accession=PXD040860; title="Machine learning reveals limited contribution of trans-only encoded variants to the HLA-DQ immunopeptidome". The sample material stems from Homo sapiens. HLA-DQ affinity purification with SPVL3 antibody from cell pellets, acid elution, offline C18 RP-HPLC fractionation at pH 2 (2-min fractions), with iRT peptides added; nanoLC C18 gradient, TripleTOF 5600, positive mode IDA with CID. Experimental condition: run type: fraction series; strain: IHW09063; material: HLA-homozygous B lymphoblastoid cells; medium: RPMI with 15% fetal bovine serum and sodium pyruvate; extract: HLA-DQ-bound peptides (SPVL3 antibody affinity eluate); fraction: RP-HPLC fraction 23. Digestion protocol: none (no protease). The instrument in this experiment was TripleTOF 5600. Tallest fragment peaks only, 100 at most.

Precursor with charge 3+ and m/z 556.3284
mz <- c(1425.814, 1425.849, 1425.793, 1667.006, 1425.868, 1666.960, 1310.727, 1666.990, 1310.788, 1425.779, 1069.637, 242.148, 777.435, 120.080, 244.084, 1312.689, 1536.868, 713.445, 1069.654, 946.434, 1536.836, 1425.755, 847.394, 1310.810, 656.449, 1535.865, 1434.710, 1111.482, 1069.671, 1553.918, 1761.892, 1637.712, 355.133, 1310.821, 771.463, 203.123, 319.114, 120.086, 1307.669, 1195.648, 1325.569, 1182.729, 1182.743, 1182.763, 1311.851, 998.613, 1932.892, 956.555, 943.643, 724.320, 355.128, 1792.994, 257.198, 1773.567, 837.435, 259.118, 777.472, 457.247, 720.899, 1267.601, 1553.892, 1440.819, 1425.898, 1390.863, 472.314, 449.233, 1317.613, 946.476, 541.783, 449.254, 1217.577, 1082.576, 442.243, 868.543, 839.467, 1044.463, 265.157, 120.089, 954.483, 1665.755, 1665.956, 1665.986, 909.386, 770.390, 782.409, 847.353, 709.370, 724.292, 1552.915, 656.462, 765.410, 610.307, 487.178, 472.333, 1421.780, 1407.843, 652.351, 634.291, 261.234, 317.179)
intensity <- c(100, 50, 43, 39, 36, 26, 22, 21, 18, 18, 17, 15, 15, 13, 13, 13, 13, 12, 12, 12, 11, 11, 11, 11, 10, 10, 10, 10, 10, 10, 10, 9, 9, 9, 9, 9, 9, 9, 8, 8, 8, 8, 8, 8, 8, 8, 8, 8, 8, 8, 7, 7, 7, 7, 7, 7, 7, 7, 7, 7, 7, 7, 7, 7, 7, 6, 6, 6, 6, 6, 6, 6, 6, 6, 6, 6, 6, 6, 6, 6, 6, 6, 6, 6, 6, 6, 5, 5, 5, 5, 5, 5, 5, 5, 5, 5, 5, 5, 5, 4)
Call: LQDQLAARDALIARL
Posterior probability: 99%
Modified residues: none; Molecular formula: C72H127N23O22; Monoisotopic mass: 1665.9526 Da; Mass error: +6.5 ppm; Matched intensity: 27%; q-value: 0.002; Observed mass: 1665.963 Da; Stretches of unproven order: A7-R8, I12-R14
Assigned peaks:
b2 242.15
y4 472.33
b10^2 541.78
b6-17 652.35
y6 656.45
y7 771.46
y14^2 777.44
y9 998.61
y10 1069.65
b10 1082.58
y11 1182.73
b11 1195.65
y12 1310.79
y13-18 1407.84
y13 1425.81
b14 1535.87
y14-17 1536.84
b14 13C 1536.87
y14 1553.89
precursor 1666.96